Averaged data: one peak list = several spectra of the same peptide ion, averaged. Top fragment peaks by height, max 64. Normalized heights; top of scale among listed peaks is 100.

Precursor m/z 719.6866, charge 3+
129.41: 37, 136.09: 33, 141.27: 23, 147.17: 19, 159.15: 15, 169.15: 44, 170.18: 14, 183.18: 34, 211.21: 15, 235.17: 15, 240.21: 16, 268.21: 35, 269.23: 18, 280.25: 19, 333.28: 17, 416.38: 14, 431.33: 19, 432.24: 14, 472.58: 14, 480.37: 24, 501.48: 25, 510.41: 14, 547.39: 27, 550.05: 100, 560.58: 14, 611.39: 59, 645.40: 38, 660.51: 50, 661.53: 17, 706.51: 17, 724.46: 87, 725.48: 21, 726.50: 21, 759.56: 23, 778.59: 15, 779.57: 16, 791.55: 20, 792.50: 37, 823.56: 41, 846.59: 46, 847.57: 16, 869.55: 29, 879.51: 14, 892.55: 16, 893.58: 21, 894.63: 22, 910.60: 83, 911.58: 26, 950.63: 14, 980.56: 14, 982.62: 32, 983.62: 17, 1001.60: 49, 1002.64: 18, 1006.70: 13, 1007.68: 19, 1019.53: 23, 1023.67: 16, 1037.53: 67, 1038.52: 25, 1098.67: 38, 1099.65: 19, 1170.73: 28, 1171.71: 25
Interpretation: KEEEEFSTGPLSVLMM(+15.99)SVK
Conf.: 0.70
Runners-up: KEEEEFSTGPLSVLM(+15.99)MSVK (confidence 0.30)
Assignments, taking the likeliest candidate: 724.46 y6, 910.60 y8, 1037.53 b9, 611.39 y5, 823.56 y7, 645.40 b5, 792.50 b6, 911.58 y8 M+1, 1038.52 b9 M+1, 480.37 y4, 1019.53 b9-H2O, 893.58 y8-NH3, 725.48 y6 M+1, 147.17 y1, 333.28 y3, 892.55 y8-H2O, 240.21 b2-H2O, 1023.67 y9, 950.63 y17(2+), 510.41 b9-H2O(2+), 879.51 b7, 980.56 b8

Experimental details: The sample material stems from Zea mays. Spectra were acquired by HCD fragmentation. Fragment masses are of low resolution, good to about 0.5 m/z.